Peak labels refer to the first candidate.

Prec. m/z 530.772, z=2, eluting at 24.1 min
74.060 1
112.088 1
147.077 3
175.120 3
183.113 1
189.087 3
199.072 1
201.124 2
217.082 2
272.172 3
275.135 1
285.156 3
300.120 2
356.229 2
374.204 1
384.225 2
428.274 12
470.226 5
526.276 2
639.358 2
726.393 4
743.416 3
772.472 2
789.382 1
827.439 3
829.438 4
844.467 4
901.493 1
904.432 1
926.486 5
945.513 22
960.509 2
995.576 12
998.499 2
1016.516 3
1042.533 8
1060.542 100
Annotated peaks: 175.120 [y1 +R] | 272.172 [y2 +P] | 428.274 [y3 +R] | 743.416 [y6 +SLD] | 844.467 [y7 +T] | 945.513 [y8 +T] | 217.082 [b2 +DT] | 789.382 [b7] | 526.276 [y4-NH3] | 639.358 [y5-NH3] | 726.393 [y6-NH3] | 827.439 [y7-NH3] | 199.072 [b2-H2O] | 300.120 [b3-H2O] | 189.087 [a2] | 1060.542 [prec] | 74.060 [imm. T] | 112.088 [imm. R-NH3]
Plausible peptides:
1. DTTSLDRPR | confident, 99%
Chemical formula: C42H73N15O17
Calculated mass: 1059.5309 Da
Explained intensity: 74%
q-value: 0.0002
Protein: RCC1 domain-containing protein 1 (RCCD1, A6NED2)
Species: Homo sapiens
Measured neutral mass: 1059.529 Da
Stretches of unproven order: S4-D6

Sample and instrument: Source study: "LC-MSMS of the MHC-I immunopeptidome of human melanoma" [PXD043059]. Derived from Homo sapiens. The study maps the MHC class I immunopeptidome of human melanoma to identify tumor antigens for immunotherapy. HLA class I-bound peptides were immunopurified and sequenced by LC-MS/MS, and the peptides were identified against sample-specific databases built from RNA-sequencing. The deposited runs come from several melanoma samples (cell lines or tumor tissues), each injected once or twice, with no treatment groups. The peptides were not produced by a protease digestion step. Tandem mass spectra were obtained on orbitrap.